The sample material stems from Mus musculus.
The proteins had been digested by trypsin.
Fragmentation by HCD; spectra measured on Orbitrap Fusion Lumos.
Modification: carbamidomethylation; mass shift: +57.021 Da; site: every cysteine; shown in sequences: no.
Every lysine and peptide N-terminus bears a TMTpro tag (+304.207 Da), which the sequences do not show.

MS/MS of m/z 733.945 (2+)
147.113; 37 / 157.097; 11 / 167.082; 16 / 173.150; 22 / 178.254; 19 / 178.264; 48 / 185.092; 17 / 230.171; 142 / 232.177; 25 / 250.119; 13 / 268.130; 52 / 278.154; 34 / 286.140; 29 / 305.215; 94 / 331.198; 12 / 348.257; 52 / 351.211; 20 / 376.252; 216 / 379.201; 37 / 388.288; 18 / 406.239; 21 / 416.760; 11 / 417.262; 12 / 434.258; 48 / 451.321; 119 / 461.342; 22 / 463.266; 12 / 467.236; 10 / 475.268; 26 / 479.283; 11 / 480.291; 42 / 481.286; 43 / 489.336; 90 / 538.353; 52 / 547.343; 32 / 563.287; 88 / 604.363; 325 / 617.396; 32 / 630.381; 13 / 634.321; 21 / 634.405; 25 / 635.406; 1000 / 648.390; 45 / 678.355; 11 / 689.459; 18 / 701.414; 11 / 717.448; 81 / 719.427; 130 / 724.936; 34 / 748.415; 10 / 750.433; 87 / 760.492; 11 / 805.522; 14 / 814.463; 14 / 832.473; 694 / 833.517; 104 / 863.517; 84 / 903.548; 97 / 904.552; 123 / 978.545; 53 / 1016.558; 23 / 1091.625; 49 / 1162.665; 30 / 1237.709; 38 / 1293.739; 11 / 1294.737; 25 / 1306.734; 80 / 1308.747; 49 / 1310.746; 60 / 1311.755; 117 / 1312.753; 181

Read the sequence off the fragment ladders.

Precursor record: m/z 733.945 | charge 2+ | neutral mass 1465.875 Da.

The y ladder begins at 19.018 (water plus a proton) and is read from the C-terminus:
y1 451.321: +432.303 = K(+304.21)
y2 538.353: +87.032 = S
y3 635.406: +97.053 = P
y4 750.433: +115.027 = D
y5 863.517: +113.084 = L/I
y6 978.545: +115.028 = D
y7 1091.625: +113.080 = L/I
MH+ exceeds the last y ion by 375.26, corresponding to A with the terminal +304.21

The b-ion series, read from the N-terminus, with a start of 1.007 (one proton):
b1 376.252: +375.245 = A with the terminal +304.21
b2 489.336: +113.084 = L/I
b3 604.363: +115.027 = D
b4 717.448: +113.085 = L/I
b5 832.473: +115.025 = D
b7 1016.558: +184.085 = maybe P + S; order not shown
Gap between the last b ion and the whole peptide (MH+, less water): 432.31 = K(+304.21)

Result: ALDLDPSK, 1465.864 Da (calculated). The steps do not tell L from I, so the letters chosen there are not shown by the ladders.

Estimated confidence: 90%
Interpreted peaks: 157.097 -> int. PS-CO, 167.082 -> int. PS-H2O, 185.092 -> int. PS, 305.215 -> cleaved tag, 348.257 -> a1, 376.252 -> b1, 451.321 -> y1, 461.342 -> a2, 489.336 -> b2, 538.353 -> y2, 604.363 -> b3, 617.396 -> y3-H2O, 635.406 -> y3, 717.448 -> b4, 724.936 -> precursor-H2O²⁺, 750.433 -> y4, 814.463 -> b5-H2O, 832.473 -> b5, 863.517 -> y5, 978.545 -> y6, 1016.558 -> b7, 1091.625 -> y7